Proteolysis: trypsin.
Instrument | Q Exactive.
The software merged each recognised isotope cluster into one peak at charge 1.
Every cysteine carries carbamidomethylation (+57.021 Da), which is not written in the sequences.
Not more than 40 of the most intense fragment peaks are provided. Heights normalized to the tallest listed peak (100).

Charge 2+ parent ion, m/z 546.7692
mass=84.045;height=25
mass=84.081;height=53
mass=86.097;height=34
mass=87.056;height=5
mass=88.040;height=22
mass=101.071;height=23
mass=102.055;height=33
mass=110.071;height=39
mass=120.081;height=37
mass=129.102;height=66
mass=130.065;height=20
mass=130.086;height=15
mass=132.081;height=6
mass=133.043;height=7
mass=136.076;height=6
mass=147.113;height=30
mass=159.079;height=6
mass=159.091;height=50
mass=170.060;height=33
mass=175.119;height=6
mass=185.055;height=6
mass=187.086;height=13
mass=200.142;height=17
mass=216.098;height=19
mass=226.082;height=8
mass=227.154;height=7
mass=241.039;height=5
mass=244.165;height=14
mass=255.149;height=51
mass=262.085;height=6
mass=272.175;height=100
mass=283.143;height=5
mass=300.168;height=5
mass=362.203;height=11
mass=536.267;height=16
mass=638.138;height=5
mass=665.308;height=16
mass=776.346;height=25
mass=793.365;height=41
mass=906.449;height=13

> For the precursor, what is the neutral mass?
1091.524 Da, from (m/z − 1.00728) × 2.

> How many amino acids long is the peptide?
Residue count: 9.

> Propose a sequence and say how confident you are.
1. WIQESSSQK: 0.99

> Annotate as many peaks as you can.
272.175 (a2) | 129.102 (y1-18) | 84.081 (imm(K-17)) | 159.091 (imm(W)) | 793.365 (y7) | 86.097 (imm(L/I)) | 102.055 (imm(E)) | 147.113 (y1) | 84.045 (imm(E-18)) | 776.346 (y7-17) | 101.071 (imm(Q)) | 536.267 (y5) | 665.308 (y6) | 130.086 (y1-17) | 906.449 (y8) | 362.203 (y3) | 300.168 (b2)

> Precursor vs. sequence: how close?
With a calculated m/z of 546.7696, the error comes to -0.8 ppm.